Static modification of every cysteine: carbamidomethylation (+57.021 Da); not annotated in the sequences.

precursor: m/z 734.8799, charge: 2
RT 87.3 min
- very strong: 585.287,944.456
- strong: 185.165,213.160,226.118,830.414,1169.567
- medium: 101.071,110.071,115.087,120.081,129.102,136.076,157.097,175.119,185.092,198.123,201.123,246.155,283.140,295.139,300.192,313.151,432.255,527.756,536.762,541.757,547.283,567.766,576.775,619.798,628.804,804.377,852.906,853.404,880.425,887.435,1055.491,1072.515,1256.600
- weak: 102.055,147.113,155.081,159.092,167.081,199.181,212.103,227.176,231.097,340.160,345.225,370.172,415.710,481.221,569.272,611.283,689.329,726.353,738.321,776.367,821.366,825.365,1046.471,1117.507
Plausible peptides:
- VLSPQGGPWDSVAR (0.99)
Molecular formula: C65H101N19O20; Theoretical neutral mass: 1467.7470 Da; Explained intensity: 81%; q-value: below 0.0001; Protein's organism: Mus musculus; Measured neutral mass: 1467.745 Da; Order not shown by the fragments: V1-L2, P8-W9
Marked peaks: 175.119 = y1 | 246.155 = y2 | 345.225 = y3 | 432.255 = y4 | 547.283 = y5 | 830.414 = y7 | 415.710 = y7^2+ | 887.435 = y8 | 944.456 = y9 | 1072.515 = y10 | 536.762 = y10^2+ | 1169.567 = y11 | 585.287 = y11^2+ | 1256.600 = y12 | 628.804 = y12^2+ | 213.160 = b2 | 300.192 = b3 | 1055.491 = y10-17 | 527.756 = y10-18^2+ | 576.775 = y11-17^2+ | 619.798 = y12-18^2+ | 185.165 = a2 | 155.081 = GP internal | 157.097 = SP-28 internal | 167.081 = SP-18 internal | 185.092 = SP internal | 198.123 = PQ-28 internal | 201.123 = LS internal | 212.103 = GGP internal | 226.118 = PQ internal | 283.140 = PQG internal | 295.139 = SPQ-18 internal | 313.151 = SPQ internal | 340.160 = PQGG internal | 370.172 = SPQG internal | 101.071 = immonium Q | 159.092 = immonium W

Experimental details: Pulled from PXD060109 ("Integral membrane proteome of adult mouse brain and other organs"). The sample under study is from Mus musculus. Sample conditions: genotype: wild type; material: lung; extract: integral membrane fraction (carbonate-extracted); time: adult. For digestion, trypsin was used.